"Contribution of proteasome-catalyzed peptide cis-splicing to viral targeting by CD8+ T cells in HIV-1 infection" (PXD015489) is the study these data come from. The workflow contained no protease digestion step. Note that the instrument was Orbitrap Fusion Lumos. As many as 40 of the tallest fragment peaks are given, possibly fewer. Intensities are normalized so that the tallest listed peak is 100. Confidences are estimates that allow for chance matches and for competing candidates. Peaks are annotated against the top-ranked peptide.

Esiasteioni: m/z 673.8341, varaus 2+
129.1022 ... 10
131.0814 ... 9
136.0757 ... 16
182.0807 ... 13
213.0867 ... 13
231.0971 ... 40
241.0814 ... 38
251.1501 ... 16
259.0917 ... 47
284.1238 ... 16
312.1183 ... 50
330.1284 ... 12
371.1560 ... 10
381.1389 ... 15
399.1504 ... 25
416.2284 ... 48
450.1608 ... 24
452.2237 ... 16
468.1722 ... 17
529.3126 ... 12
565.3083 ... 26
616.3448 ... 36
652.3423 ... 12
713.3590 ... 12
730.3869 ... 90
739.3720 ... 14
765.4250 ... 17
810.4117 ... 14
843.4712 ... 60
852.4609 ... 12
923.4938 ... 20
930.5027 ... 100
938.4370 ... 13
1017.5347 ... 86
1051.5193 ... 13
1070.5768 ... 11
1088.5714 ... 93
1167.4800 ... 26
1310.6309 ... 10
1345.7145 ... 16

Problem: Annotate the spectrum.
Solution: 231.0971 a2, 241.0814 b2-H2O, 251.1501 int LH, 259.0917 b2, 312.1183 b3-H2O, 330.1284 b3, 399.1504 b4-H2O, 416.2284 y3, 452.2237 int NSLH, 529.3126 y4, 616.3448 y5, 713.3590 y6-NH3, 730.3869 y6, 843.4712 y7, 930.5027 y8, 1017.5347 y9, 1088.5714 y10

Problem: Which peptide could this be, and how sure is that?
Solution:
  EEASSLNSLHLF - near certain

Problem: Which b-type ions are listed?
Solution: b2 and b3.

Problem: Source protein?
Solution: Zinc finger protein 644 (ZNF644, Q9H582), residues 764 to 775.